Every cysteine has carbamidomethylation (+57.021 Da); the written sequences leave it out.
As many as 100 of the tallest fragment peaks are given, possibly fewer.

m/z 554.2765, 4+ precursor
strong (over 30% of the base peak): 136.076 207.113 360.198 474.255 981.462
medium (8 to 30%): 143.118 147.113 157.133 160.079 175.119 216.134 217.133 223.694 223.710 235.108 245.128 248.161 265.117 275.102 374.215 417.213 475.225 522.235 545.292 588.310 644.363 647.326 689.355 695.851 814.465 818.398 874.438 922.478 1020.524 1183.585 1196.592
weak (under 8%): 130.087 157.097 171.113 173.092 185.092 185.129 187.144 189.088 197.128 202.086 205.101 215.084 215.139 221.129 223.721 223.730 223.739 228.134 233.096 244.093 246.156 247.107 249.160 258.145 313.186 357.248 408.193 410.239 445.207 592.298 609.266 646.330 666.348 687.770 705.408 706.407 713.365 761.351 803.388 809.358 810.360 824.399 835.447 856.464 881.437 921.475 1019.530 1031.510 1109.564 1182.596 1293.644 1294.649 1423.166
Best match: SKPFYNSPPSKYETIDQGR
Confidence: 0.99
Lower-ranked matches: -
Modified residues: none | Mass error: +0.7 ppm | Intensity explained: 43% | Backbone bonds with an ion: 13 of 18 | Protein: Uncharacterized protein (KK1_018367, A0A151T9S7) | Location: 275-293 | Taxon: Cajanus cajan | Neutral mass: 2213.077 Da
Ion assignments: y(1) 175.119, y(3) 360.198, y(4) 475.225, y(5) 588.310, y(6) 689.355, y(7) 818.398, y(8) 981.462, y(9) 1109.564, y(10) 1196.592, y(11) 1293.644, y(11)++ 647.326, y(12)++ 695.851, b(2) 216.134, b(3) 313.186, b(3)++ 157.097, b(7) 824.399, internal-PFY 408.193, internal-PPSK 410.239, internal-PFYN 522.235, internal-PFYNS 609.266, immonium Y 136.076, y(11) isotope 1294.649

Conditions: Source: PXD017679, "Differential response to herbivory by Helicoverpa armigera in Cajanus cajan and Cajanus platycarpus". This sample is of Cajanus cajan origin. Experimental condition: material: leaf. The proteins had been digested by trypsin. The instrument used was Q Exactive HF.